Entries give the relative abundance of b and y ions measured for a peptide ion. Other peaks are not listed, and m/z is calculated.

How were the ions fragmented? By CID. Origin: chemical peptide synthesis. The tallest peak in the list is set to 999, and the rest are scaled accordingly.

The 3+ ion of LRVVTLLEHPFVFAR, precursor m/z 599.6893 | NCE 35
- mz 270.1924 intensity 10 <b2>
- mz 369.2609 intensity 160 <b3>
- mz 393.2245 intensity 40 <y3>
- mz 437.2401 intensity 60 <y7^2+>
- mz 468.3293 intensity 10 <b4>
- mz 492.2929 intensity 120 <y4>
- mz 531.3269 intensity 589 <b9^2+>
- mz 558.3035 intensity 10 <y9^2+>
- mz 569.3770 intensity 20 <b5>
- mz 579.8533 intensity 30 <b10^2+>
- mz 639.3613 intensity 130 <y5>
- mz 653.3875 intensity 40 <b11^2+>
- mz 665.3693 intensity 20 <y11^2+>
- mz 682.4610 intensity 80 <b6>
- mz 702.9218 intensity 50 <b12^2+>
- mz 714.9036 intensity 10 <y12^2+>
- mz 736.4141 intensity 999 <y6>
- mz 764.4377 intensity 50 <y13^2+>
- mz 776.4559 intensity 20 <b13^2+>
- mz 795.5451 intensity 110 <b7>
- mz 811.9745 intensity 30 <b14^2+>
- mz 873.4730 intensity 60 <y7>
- mz 924.5877 intensity 470 <b8>
- mz 1002.5156 intensity 30 <y8>
- mz 1061.6466 intensity 110 <b9>

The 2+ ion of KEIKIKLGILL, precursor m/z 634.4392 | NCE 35
- mz 245.1860 intensity 90 <y2>
- mz 258.1448 intensity 40 <b2>
- mz 371.2289 intensity 100 <b3>
- mz 427.2971 intensity 20 <b7^2+>
- mz 449.3284 intensity 20 <y8^2+>
- mz 455.8078 intensity 10 <b8^2+>
- mz 499.3239 intensity 140 <b4>
- mz 505.8705 intensity 50 <y9^2+>
- mz 512.3499 intensity 320 <b9^2+>
- mz 528.3755 intensity 30 <y5>
- mz 568.8919 intensity 999 <b10^2+>
- mz 570.3917 intensity 190 <y10^2+>
- mz 612.4079 intensity 200 <b5>
- mz 656.4705 intensity 170 <y6>
- mz 740.5029 intensity 60 <b6>
- mz 769.5546 intensity 240 <y7>
- mz 853.5870 intensity 60 <b7>
- mz 897.6495 intensity 180 <y8>
- mz 910.6084 intensity 20 <b8>
- mz 1010.7336 intensity 240 <y9>
- mz 1023.6925 intensity 120 <b9>
- mz 1139.7762 intensity 70 <y10>

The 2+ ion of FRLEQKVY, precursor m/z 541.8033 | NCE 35
- mz 182.0812 intensity 20 <y1>
- mz 281.1496 intensity 70 <y2>
- mz 304.1768 intensity 30 <b2>
- mz 401.7321 intensity 50 <b6^2+>
- mz 409.2445 intensity 20 <y3>
- mz 417.2609 intensity 10 <b3>
- mz 451.2664 intensity 999 <b7^2+>
- mz 468.2691 intensity 10 <y7^2+>
- mz 546.3035 intensity 40 <b4>
- mz 674.3621 intensity 110 <b5>
- mz 802.4570 intensity 280 <b6>
- mz 901.5254 intensity 10 <b7>

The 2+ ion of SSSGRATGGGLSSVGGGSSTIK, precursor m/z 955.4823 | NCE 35
- mz 319.1248 intensity 10 <b4>
- mz 361.2445 intensity 70 <y3>
- mz 448.2766 intensity 100 <y4>
- mz 466.2332 intensity 40 <b11^2+>
- mz 475.2259 intensity 160 <b5>
- mz 535.3086 intensity 100 <y5>
- mz 546.2631 intensity 110 <b6>
- mz 546.7984 intensity 20 <y12^2+>
- mz 592.3301 intensity 120 <y6>
- mz 602.7994 intensity 60 <b14^2+>
- mz 631.3102 intensity 50 <b15^2+>
- mz 632.3306 intensity 30 <y15^2+>
- mz 647.3107 intensity 230 <b7>
- mz 649.3515 intensity 160 <y7>
- mz 659.8209 intensity 60 <b16^2+>
- mz 688.3317 intensity 130 <b17^2+>
- mz 704.3322 intensity 90 <b8>
- mz 706.3730 intensity 869 <y8>
- mz 718.3730 intensity 30 <y17^2+>
- mz 731.8477 intensity 130 <b18^2+>
- mz 761.3536 intensity 170 <b9>
- mz 775.3637 intensity 40 <b19^2+>
- mz 796.4235 intensity 50 <y18^2+>
- mz 805.4414 intensity 220 <y9>
- mz 818.3751 intensity 160 <b10>
- mz 824.9343 intensity 160 <y19^2+>
- mz 825.8875 intensity 150 <b20^2+>
- mz 868.4503 intensity 370 <y20^2+>
- mz 882.4296 intensity 250 <b21^2+>
- mz 892.4734 intensity 410 <y10>
- mz 911.9663 intensity 100 <y21^2+>
- mz 931.4592 intensity 709 <b11>
- mz 979.5055 intensity 300 <y11>
- mz 1018.4912 intensity 420 <b12>
- mz 1092.5895 intensity 80 <y12>
- mz 1105.5232 intensity 300 <b13>
- mz 1149.6110 intensity 100 <y13>
- mz 1204.5917 intensity 999 <b14>
- mz 1206.6324 intensity 270 <y14>
- mz 1261.6132 intensity 400 <b15>
- mz 1263.6539 intensity 320 <y15>
- mz 1318.6345 intensity 210 <b16>
- mz 1364.7015 intensity 120 <y16>
- mz 1375.6560 intensity 200 <b17>
- mz 1435.7388 intensity 190 <y17>
- mz 1462.6881 intensity 180 <b18>
- mz 1549.7201 intensity 120 <b19>
- mz 1650.7678 intensity 160 <b20>
- mz 1735.8933 intensity 60 <y20>
- mz 1763.8518 intensity 160 <b21>